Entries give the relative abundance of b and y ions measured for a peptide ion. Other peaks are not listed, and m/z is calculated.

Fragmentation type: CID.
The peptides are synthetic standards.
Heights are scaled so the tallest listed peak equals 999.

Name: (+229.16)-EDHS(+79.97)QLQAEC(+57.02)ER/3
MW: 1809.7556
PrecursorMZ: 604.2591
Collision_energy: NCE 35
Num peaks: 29
175.119 30 y1
297.121 20 y4^2
304.162 40 y2
306.153 100 b3^2
332.640 20 y5^2
359.213 70 b1
389.652 90 b4^2
396.669 50 y6^2
453.211 290 y7^2
464.192 230 y3
474.240 240 b2
510.223 659 b6^2
517.240 80 y8^2
574.253 999 b7^2
593.235 380 y4
609.771 50 b8^2
611.299 200 b3
664.272 909 y5
669.269 150 y10^2
674.293 180 b9^2
726.782 50 y11^2
754.308 40 b10^2
778.297 40 b4
792.331 869 y6
818.829 60 b11^2
905.415 300 y7
906.356 140 b5
1019.440 50 b6
1033.473 70 y8

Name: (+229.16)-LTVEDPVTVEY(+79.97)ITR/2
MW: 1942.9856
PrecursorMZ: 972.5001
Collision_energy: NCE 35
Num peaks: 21
343.254 60 b1
444.302 60 b2
543.370 50 b3
632.280 60 y4
672.413 120 b4
761.323 30 y5
787.440 999 b5
860.391 50 y6
884.493 20 b6
961.439 40 y7
983.561 40 b7
1060.507 40 y8
1084.609 20 b8
1157.560 949 y9
1183.677 20 b9
1272.587 70 y10
1312.720 30 b10
1401.630 20 y11
1500.698 20 y12
1601.746 50 y13
1769.881 10 b13

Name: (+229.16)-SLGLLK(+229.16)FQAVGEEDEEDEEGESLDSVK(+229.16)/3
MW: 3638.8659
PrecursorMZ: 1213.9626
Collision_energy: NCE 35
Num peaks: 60
376.276 90 y1
430.286 40 b2
475.344 30 y2
487.308 40 b3
535.871 50 b6^2
562.376 310 y3
600.392 50 b4
609.405 40 b7^2
673.434 180 b8^2
677.403 80 y4
708.953 220 b9^2
713.476 50 b5
758.487 270 b10^2
786.997 40 b11^2
790.487 60 y5
847.894 10 y13^2
851.519 180 b12^2
877.519 160 y6
916.040 100 b13^2
973.554 729 b14^2
1006.562 50 y7
1034.450 10 y16^2
1038.075 120 b15^2
1062.961 60 y17^2
1063.583 270 y8
1070.734 120 b6
1102.596 190 b16^2
1112.495 20 y18^2
1148.014 20 y19^2
1160.110 999 b17^2
1192.626 260 y9
1217.802 20 b7
1224.631 130 b18^2
1285.577 10 y21^2
1289.152 450 b19^2
1317.663 80 b20^2
1321.668 280 y10
1345.861 80 b8
1382.184 350 b21^2
1416.898 100 b9
1425.700 100 b22^2
1436.695 130 y11
1464.206 40 y22^2
1482.242 70 b23^2
1515.966 140 b10
1520.748 90 y23^2
1539.756 769 b24^2
1565.738 80 y12
1572.988 20 b11
1577.290 10 y24^2
1583.272 90 b25^2
1605.801 80 y25^2
1632.806 210 b26^2
1662.343 60 y26^2
1694.781 200 y13
1702.030 20 b12
1809.807 70 y14
1831.073 10 b13
1938.850 50 y15
1946.100 30 b14

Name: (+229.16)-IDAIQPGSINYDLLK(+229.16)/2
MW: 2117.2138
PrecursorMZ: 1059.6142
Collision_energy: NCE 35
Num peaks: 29
343.254 40 b1
376.276 110 y1
458.281 440 b2
489.360 70 y2
529.318 290 b3
602.444 270 y3
642.402 370 b4
674.887 20 y10^2
717.471 60 y4
770.461 789 b5
867.514 20 b6
880.534 60 y5
924.535 30 b7
994.577 150 y6
1011.567 50 b8
1107.661 60 y7
1124.651 50 b9
1194.693 50 y8
1238.694 40 b10
1251.715 80 y9
1348.767 999 y10
1401.758 30 b11
1476.826 90 y11
1516.785 170 b12
1589.910 60 y12
1629.869 40 b13
1660.947 120 y13
1742.953 60 b14
1775.974 40 y14

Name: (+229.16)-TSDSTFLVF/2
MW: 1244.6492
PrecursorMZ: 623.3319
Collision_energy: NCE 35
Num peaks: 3
265.155 125 y2
868.425 375 b6
981.509 999 b7